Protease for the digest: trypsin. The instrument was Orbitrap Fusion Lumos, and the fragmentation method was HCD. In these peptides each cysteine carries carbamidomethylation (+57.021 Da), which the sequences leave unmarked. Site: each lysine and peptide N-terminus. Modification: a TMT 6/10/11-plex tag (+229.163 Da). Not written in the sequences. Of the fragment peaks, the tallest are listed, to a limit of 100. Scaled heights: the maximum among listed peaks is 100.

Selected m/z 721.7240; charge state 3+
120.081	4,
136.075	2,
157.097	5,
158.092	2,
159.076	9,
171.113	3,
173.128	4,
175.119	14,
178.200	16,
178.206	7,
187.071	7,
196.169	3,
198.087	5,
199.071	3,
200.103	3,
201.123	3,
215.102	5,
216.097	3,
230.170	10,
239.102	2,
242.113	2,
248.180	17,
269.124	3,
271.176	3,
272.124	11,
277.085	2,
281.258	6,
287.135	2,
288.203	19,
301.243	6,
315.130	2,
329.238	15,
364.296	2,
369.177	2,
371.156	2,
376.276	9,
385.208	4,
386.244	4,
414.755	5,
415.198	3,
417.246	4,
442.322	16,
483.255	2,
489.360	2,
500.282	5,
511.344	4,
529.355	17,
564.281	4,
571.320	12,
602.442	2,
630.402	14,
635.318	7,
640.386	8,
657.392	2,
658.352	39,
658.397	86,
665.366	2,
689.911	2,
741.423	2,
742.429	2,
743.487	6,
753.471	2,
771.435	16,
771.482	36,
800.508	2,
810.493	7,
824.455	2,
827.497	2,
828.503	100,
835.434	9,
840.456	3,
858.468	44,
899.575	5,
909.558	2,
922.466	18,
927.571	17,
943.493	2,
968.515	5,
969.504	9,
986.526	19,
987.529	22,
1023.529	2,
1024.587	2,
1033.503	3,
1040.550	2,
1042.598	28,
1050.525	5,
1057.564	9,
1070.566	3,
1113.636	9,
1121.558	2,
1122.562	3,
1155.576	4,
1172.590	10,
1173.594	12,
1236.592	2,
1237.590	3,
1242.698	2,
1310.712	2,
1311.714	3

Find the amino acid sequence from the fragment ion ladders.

The 3+ precursor ion, m/z 721.7240, has neutral mass 2162.150 Da.

y series | from C-terminus | start H2O + H+ (19.018):
y1 175.119: +156.101 = R
y2 288.203: +113.084 = L/I
y3 417.246: +129.043 = E
y4 564.281: +147.035 = M(+15.99)
y5 635.318: +71.037 = A
y7 835.434: +200.116 = a gap consistent with L/I + S, or T + V
y8 922.466: +87.032 = S
y9 1050.525: +128.059 = Q
y10 1121.558: +71.033 = A
y11 1236.592: +115.034 = D
From the final y ion to the full peptide (MH+): 926.57 = an unresolved gap

In the b series, reading runs from the N-terminus and begins at a proton (1.007):
b1 329.238: +328.231 = V with the terminal +229.16
b2 442.322: +113.084 = L/I
b3 529.355: +87.033 = S
b4 658.397: +129.042 = E
b5 771.482: +113.085 = L/I
b6 828.503: +57.021 = G
b7 927.571: +99.068 = V
b8 1042.598: +115.027 = D
b9 1113.636: +71.038 = A

Reading, N- to C-terminus: VLSELGVDAQS[200.116 Da]AM[+15.9949]ELR (unresolved stretches are given as masses). Each L may be isoleucine.

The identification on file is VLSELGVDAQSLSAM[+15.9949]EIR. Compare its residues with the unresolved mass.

- LS: calculated 200.116, observed 200.116
Calculated mass 2162.146 Da; observed 2162.150 Da.

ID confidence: high
What each peak is:
b_6 828.503
b_4 658.397
y_8-CH4SO 858.468
y_6-CH4SO 658.352
b_5 771.482
b_8 1042.598
y_9-CH4SO+i 987.529
y_9-CH4SO 986.526
y_2 288.203
y_8 922.466
b_3 529.355
b_7 927.571
b_2 442.322
y_7-CH4SO 771.435
b_1 329.238
a_4 630.402
y_1 175.119
y_11-CH4SO+i 1173.594
y_5-CH4SO 571.320
internal GVD 272.124
intact tag 230.170
y_11-CH4SO 1172.590
y_7 835.434
y_10-CH4SO 1057.564
internal SA 159.076
b_9 1113.636
b_4-H2O 640.386
internal DA 187.071
y_5 635.318
b_6-H2O 810.493
a_1 301.243
a_5 743.487
internal GV 157.097
a_7 899.575
internal VD 215.102
internal QS-H2O 198.087
y_9 1050.525
y_4-CH4SO 500.282
internal LGVD 385.208
internal LS-CO 173.128
b_3-H2O 511.344
y_4 564.281
y_3 417.246
y_11+i 1237.590
y_9-NH3 1033.503
internal AQ 200.103
y_2-NH3 271.176
internal LS 201.123
internal AQS-H2O 269.124
internal QS 216.097
internal LG 171.113
b_5-H2O 753.471
y_11 1236.592
y_1-NH3 158.092
internal M[+15.9949]E 277.085
internal DAQ 315.130
internal AQS 287.135
y_10 1121.558
b_8-H2O 1024.587
a_6 800.508
b_11-H2O 1310.712
b_7-H2O 909.558